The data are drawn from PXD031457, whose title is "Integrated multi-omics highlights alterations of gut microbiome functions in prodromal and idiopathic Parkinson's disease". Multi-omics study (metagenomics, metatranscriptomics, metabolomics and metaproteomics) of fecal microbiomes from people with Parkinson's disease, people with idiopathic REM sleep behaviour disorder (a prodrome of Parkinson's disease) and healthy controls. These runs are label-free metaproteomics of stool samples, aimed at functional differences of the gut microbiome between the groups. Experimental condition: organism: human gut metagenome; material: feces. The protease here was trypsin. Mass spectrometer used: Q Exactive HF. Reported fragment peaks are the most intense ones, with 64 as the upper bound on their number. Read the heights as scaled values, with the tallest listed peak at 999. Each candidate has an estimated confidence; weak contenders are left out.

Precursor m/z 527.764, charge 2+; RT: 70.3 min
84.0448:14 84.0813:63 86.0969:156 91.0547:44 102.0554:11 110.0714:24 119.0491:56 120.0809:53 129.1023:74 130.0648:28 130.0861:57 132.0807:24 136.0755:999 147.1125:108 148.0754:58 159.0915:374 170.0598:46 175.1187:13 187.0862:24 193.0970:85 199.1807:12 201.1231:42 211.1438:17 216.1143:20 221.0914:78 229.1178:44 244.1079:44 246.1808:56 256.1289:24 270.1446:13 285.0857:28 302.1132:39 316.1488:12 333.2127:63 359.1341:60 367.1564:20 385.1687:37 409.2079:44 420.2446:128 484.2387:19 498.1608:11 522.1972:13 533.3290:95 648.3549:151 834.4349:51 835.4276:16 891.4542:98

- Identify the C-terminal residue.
  Lysine, written K.

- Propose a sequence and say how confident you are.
  YGWDISSVK (confident)

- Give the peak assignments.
  84.0813 is Imm-K-NH3, 86.0969 is Imm-L/I, 129.1023 is y1-H2O, 130.0861 is y1-NH3, 136.0755 is Imm-Y, 147.1125 is y1, 159.0915 is Imm-W, 193.0970 is a2, 201.1231 is internal-IS, 216.1143 is internal-GW-CO, 221.0914 is b2, 229.1178 is internal-DI, 244.1079 is internal-GW, 246.1808 is y2, 302.1132 is internal-WD, 316.1488 is internal-DIS, 333.2127 is y3, 359.1341 is internal-GWD, 409.2079 is y7-NH3++, 420.2446 is y4, 522.1972 is b4, 533.3290 is y5, 648.3549 is y6, 834.4349 is y7, 891.4542 is y8

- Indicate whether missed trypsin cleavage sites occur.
  The peptide contains none.